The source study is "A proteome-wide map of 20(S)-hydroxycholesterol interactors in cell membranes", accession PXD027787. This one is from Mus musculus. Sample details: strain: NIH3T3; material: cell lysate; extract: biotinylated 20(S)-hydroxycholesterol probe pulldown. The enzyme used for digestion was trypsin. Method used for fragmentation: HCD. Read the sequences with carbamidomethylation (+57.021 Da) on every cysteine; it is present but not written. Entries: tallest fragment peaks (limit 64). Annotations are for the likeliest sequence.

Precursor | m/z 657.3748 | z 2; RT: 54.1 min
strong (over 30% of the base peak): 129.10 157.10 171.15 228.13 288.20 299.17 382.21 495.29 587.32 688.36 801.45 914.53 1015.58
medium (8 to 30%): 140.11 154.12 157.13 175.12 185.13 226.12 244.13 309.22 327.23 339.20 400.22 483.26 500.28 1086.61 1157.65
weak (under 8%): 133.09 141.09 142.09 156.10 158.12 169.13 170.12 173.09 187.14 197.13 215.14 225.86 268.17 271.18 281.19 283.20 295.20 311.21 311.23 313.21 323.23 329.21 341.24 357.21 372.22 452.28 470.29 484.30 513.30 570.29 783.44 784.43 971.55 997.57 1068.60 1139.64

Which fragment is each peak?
{"y1": 175.12, "y2": 288.20, "y4": 500.28, "y5": 587.32, "y6": 688.36, "y7": 801.45, "y8": 914.53, "y9": 1015.58, "y10": 1086.61, "y11": 1157.65, "b1": 157.10, "b2": 228.13, "b3": 299.17, "b4": 400.22, "b5": 513.30, "y4-17": 483.26, "y5-17": 570.29, "y7-18": 783.44, "y7-17": 784.43, "y9-18": 997.57, "y10-18": 1068.60, "b4-18": 382.21, "b5-18": 495.29, "a1": 129.10, "a3": 271.18, "a4": 372.22, "internal AT": 173.09, "internal TI-28": 187.14, "internal TI-18": 197.13, "internal TI": 215.14, "internal AAT-18": 226.12, "internal AAT": 244.13, "internal AATI": 357.21}

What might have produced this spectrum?
* [Carbamyl]-IAATILTSPDLR [high]

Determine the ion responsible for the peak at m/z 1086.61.
The peak at m/z 1086.61 is assigned to y10, which represents the last 10 residues (ATILTSPDLR), charge 1+.

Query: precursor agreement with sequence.
Calculation gives m/z 657.3748, hence an error of 0.0 ppm.

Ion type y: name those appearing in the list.
y1, y2, y4, y5, y6, y7, y8, y9, y10 and y11.

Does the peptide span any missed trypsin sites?
No, none.